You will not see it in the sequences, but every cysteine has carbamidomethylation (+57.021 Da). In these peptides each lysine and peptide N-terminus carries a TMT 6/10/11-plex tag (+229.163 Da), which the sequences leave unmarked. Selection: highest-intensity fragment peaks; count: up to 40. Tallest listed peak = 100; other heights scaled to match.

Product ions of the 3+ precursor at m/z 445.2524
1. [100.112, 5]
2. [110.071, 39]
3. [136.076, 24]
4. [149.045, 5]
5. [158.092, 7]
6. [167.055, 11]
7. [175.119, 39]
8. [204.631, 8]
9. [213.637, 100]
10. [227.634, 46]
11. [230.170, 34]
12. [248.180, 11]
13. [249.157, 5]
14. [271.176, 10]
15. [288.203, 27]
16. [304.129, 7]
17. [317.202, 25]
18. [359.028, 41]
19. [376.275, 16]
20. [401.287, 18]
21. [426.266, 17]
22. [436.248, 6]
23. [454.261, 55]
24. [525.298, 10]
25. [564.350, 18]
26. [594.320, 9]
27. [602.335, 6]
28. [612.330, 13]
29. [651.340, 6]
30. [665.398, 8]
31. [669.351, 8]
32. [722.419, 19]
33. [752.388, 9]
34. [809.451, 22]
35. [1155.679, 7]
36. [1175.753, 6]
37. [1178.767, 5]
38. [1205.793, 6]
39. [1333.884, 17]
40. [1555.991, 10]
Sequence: SHASGTYLIR
Estimated probability: 99%
Modifications: only the fixed ones
Theoretical neutral mass: 1332.7353 Da
Bonds covered: 9 of 9
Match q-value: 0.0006
Organism: Homo sapiens
Order taken from the database: none
Matched peaks:
immonium H 110.071
immonium Y 136.076
y1-NH3 158.092
y1 175.119
b2 2+ 227.634
cleaved tag 230.170
y2-NH3 271.176
y2 288.203
b1 317.202
y3 401.287
a2 426.266
b2-H2O 436.248
b2 454.261
b3 525.298
y4 564.350
b4-H2O 594.320
b4 612.330
b5-H2O 651.340
y5 665.398
b5 669.351
y6 722.419
b6-H2O 752.388
y7 809.451

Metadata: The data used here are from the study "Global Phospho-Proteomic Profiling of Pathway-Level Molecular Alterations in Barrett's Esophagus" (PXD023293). Sample origin: Homo sapiens. Biopsies lysed in 8 M urea, homogenized, reduced/alkylated, trypsin digested, TMT-11plex labelled and pooled; offline reverse-phase fractionation (discovery cohort); TiO2 phosphopeptide enrichment; Easy nLC 1200 nanoflow LC on Q Exactive HF-X, HCD; MaxQuant search. Sample conditions: material: esophageal biopsy; multiplexed: Barrett's esophagus, paired adjacent normal and non-Barrett's control biopsies. The digest was prepared with trypsin. The measurements were made on Q Exactive HF-X. Note that fragments of known charge are reported as if singly charged.